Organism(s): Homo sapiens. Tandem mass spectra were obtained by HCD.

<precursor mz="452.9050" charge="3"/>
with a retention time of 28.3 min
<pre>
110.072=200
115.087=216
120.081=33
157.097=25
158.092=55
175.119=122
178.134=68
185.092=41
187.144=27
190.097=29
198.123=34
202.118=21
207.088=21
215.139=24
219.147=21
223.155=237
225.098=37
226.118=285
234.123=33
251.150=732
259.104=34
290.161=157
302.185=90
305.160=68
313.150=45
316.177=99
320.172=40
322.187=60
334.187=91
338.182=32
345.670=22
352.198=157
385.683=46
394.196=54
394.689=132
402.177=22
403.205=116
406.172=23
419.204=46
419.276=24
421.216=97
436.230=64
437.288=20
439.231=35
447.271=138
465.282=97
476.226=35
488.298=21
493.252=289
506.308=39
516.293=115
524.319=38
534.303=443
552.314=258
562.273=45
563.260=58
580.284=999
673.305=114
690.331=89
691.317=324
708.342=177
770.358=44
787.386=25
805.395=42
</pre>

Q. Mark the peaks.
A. y1 at 175.119; y2 at 322.187; y3 at 436.230; y4 at 493.252; y5 at 580.284; y6 at 708.342; y7 at 805.395; y7²⁺ at 403.205; b2 at 251.150; b3 at 352.198; b4 at 465.282; b5 at 552.314; y1-NH3 at 158.092; y2-NH3 at 305.160; y3-NH3 at 419.204; y4-NH3 at 476.226; y5-H2O at 562.273; y5-NH3 at 563.260; y6-H2O at 690.331; y6-NH3 at 691.317; y6-H2O²⁺ at 345.670; y7-H2O at 787.386; y7-H2O²⁺ at 394.196; y7-NH3²⁺ at 394.689; b3-H2O at 334.187; b4-H2O at 447.271; b5-H2O at 534.303; a2 at 223.155; a4 at 437.288; a5 at 524.319; int. SP-CO at 157.097; int. SP at 185.092; int. LT-CO at 187.144; int. PQ-CO at 198.123; int. LT at 215.139; int. PQ at 226.118; int. SGN at 259.104; int. SPQ at 313.150; int. SGNF at 406.172; imm H at 110.072; imm F at 120.081

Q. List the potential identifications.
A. {"HLTISPQSGNFR": "99%"}

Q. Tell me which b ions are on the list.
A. b2, b3, b4 and b5.

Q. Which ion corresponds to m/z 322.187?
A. The ion y2 accounts for m/z 322.187: the last 2 residues (FR), charge 1+.